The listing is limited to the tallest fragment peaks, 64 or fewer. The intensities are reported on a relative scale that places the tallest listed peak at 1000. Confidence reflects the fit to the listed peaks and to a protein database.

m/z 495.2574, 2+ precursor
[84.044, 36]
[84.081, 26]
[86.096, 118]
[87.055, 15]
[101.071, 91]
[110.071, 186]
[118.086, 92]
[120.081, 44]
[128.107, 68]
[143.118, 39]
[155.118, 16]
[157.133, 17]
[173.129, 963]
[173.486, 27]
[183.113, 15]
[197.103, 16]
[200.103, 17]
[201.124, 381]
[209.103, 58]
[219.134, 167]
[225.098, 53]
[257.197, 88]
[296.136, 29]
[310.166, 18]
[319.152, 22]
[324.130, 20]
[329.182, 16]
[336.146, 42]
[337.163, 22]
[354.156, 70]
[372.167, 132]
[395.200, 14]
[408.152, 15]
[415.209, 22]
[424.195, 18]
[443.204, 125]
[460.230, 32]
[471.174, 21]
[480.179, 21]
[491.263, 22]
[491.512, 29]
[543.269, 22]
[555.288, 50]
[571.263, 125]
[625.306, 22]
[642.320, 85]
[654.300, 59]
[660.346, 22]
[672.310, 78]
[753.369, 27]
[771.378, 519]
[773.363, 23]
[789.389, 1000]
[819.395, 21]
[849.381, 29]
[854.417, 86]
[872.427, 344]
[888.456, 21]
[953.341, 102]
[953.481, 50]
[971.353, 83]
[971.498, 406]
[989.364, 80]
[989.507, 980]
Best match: TVFSHAQTV (prob. 0.99)
Modified residues: none
Monoisotopic mass: 988.4978 Da
Error: +2.5 ppm
Matched intensity: 76%
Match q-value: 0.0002
Neutral mass: 988.500 Da
Peak labels: {"imm(Q-NH3)": 84.044, "imm(Q)": 101.071, "imm(H)": 110.071, "y1+": 118.086, "imm(F)": 120.081, "a2+": 173.129, "b2-H2O+": 183.113, "internal SH-CO": 197.103, "internal AQ": 200.103, "b2+": 201.124, "internal HA": 209.103, "y2+": 219.134, "internal SH": 225.098, "internal SHA": 296.136, "y3-H2O+": 329.182, "internal HAQ": 337.163, "internal FSH-H2O": 354.156, "internal FSH": 372.167, "y7++": 395.200, "internal SHAQ": 424.195, "internal FSHA": 443.204, "y5+": 555.288, "b6-H2O+": 625.306, "y6+": 642.320, "b7-H2O+": 753.369, "b7+": 771.378, "y7+": 789.389, "b8-H2O+": 854.417, "b8+": 872.427, "y8+": 888.456, "precursor+": 989.507}

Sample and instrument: Sampled organism(s): Homo sapiens. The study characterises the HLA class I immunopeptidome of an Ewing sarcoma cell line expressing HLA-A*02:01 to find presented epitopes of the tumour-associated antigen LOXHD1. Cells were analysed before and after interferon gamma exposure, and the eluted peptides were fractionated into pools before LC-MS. Sample conditions: run type: fraction series; strain: SK-N-MC expressing HLA-A*02:01; material: cells; health: Ewing sarcoma; treatment: untreated; extract: HLA class I peptides (bb7.2 immunoprecipitation); fraction: 4. The peptides under study were measured in the absence of a protease digestion step. The instrument was Orbitrap Fusion.